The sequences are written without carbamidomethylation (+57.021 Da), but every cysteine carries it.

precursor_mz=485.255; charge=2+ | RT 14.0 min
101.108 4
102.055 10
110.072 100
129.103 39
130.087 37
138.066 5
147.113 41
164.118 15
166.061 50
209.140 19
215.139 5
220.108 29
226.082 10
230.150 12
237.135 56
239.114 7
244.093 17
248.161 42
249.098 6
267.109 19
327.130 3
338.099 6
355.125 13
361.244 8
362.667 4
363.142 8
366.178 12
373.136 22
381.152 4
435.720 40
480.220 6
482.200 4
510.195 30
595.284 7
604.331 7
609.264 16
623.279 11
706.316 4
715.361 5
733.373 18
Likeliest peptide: VHENEITK - almost certain
Modifications: none | Chemical formula: C41H68N12O15 | Calculated monoisotopic mass: 968.4927 Da | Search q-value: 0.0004 | From protein: Decorin (Dcn, P28654) | Protein positions: 152-159 | Precursor neutral mass: 968.495 Da | Residues the ladder does not order: none
Peak labels: 147.113 (y1+) | 248.161 (y2+) | 361.244 (y3+) | 604.331 (y5+) | 733.373 (y6+) | 435.720 (y7++) | 237.135 (b2+) | 366.178 (b3+) | 480.220 (b4+) | 609.264 (b5+) | 129.103 (y1-H2O+) | 130.087 (y1-NH3+) | 230.150 (y2-H2O+) | 715.361 (y6-H2O+) | 209.140 (a2+) | 215.139 (int IT) | 226.082 (int EN-H2O) | 239.114 (int HE-CO) | 244.093 (int EN) | 249.098 (int HE-H2O) | 267.109 (int HE) | 355.125 (int ENE-H2O) | 363.142 (int HEN-H2O) | 373.136 (int ENE) | 381.152 (int HEN) | 510.195 (int HENE) | 101.108 (K immonium) | 102.055 (E immonium) | 110.072 (H immonium)

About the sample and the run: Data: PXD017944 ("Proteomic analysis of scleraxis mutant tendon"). Sampled organism(s): Mus musculus. Sample conditions: material: plantaris tendon; genotype: scleraxis mutant; treatment: mechanical overload; time: 14 days overload; extract: 4 M guanidine-HCl soluble fraction. Proteins were digested with trypsin. The mass spectrometer used for acquisition was Q Exactive.